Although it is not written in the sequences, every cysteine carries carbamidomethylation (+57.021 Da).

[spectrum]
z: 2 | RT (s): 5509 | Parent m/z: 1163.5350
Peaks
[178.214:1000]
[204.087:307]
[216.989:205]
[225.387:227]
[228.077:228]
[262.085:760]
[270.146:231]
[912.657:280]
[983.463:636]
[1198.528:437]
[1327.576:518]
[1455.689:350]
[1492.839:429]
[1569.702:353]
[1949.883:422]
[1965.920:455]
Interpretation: TCVPADINKEEEFVEEFNR (good)
Mass error: -1.2 ppm; Intensity explained: 51%; Cleavages seen: 6 of 18; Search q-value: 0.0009; Protein match: E3 ubiquitin-protein ligase XIAP (XIAP, P98170); Protein positions: 11-29; Species: Homo sapiens; Measured neutral mass: 2325.055 Da; Order taken from the database: T1-C2, P4-I7, E11-R19
Peak assignments: 262.085 b_2, 983.463 y_16^2+, 1198.528 y_9, 1327.576 y_10, 1455.689 y_11, 1569.702 y_12, 1965.920 y_16

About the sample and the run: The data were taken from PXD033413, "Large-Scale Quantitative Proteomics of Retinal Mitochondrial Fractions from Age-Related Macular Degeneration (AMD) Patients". The biological material was derived from Homo sapiens. Experimental condition: material: retinal pigment epithelium, organelle-enriched fraction; clinical group: no AMD (Minnesota Grading System stage 1). Cleavage enzyme: trypsin. Analysis was carried out on Orbitrap Fusion Lumos.